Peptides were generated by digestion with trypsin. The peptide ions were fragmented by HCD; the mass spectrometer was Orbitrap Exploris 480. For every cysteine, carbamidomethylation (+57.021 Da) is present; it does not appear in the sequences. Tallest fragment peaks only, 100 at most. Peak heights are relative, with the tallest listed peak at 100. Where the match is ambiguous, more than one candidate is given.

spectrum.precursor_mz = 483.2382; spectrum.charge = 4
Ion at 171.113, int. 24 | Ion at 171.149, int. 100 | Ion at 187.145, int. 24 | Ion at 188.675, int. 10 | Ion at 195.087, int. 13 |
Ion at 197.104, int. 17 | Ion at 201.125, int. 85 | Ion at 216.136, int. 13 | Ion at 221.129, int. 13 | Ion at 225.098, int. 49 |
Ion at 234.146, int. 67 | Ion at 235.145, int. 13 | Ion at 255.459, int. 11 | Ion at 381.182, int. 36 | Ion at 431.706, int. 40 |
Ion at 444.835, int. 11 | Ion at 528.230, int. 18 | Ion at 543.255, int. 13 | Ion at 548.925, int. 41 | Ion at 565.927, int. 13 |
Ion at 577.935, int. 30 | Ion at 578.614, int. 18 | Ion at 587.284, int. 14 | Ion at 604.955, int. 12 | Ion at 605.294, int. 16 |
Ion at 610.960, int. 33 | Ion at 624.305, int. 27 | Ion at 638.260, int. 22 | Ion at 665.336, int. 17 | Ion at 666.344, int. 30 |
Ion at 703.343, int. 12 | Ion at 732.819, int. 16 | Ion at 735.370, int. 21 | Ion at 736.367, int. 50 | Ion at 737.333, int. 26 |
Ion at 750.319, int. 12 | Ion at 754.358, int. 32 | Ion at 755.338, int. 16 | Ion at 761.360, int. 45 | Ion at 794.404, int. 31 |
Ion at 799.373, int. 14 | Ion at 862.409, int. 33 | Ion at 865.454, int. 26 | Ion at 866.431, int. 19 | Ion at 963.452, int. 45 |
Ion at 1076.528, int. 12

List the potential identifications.
VVSHGN[+0.9840]GTTLTTHNFESK, probability 90%

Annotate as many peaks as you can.
171.15	a2
195.09	internal-HG
197.10	internal-SH-CO
216.14	y2-H2O
225.10	internal-SH
234.15	y2
381.18	y6++
431.71	y7++
548.93	y15+++
577.94	y16+++
610.96	y17+++
624.31	y5
754.36	y14++
761.36	y6
862.41	y7
963.45	y8
1076.53	y9

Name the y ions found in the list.
y2, y5, y6, y7, y8, y9, y14, y15, y16 and y17.